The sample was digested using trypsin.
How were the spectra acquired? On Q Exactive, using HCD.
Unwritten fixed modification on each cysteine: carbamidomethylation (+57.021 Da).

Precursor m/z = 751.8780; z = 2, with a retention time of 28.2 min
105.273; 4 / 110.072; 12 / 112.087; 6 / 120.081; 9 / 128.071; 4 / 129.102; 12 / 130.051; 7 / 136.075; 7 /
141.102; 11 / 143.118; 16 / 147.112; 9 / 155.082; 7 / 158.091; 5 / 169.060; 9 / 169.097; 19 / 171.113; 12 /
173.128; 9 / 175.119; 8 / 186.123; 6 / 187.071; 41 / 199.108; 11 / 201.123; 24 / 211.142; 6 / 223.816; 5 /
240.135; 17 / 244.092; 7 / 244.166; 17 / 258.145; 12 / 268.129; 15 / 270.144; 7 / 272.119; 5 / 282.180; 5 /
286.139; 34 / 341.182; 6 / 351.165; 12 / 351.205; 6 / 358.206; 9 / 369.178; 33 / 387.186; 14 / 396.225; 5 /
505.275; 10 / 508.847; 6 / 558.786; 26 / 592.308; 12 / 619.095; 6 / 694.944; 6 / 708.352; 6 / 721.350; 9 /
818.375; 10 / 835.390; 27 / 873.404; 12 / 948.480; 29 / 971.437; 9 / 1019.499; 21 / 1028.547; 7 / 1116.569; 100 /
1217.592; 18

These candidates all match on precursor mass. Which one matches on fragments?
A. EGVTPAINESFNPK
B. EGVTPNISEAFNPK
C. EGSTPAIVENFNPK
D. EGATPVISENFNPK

A
Matched b and y ion counts: 13 for A, 10 for B, 5 for C and 7 for D.

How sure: 99%
Matched peaks: 120.081 [imm F]; 129.102 [y1-H2O]; 141.102 [int PA-CO]; 147.112 [y1]; 169.060 [b2-H2O]; 169.097 [int PA]; 171.113 [int TP-CO]; 173.128 [int VT-CO]; 187.071 [b2]; 199.108 [int TP]; 201.123 [int VT]; 244.092 [int NE]; 244.166 [y2]; 258.145 [a3]; 268.129 [b3-H2O]; 270.144 [int TPA]; 282.180 [int PAI]; 286.139 [b3]; 341.182 [y3-NH3]; 358.206 [y3]; 369.178 [b4-H2O]; 387.186 [b4]; 396.225 [int PAIN]; 505.275 [y4]; 558.786 [y10²⁺]; 592.308 [y5]; 721.350 [y6]; 818.375 [y7-NH3]; 835.390 [y7]; 948.480 [y8]; 1116.569 [y10]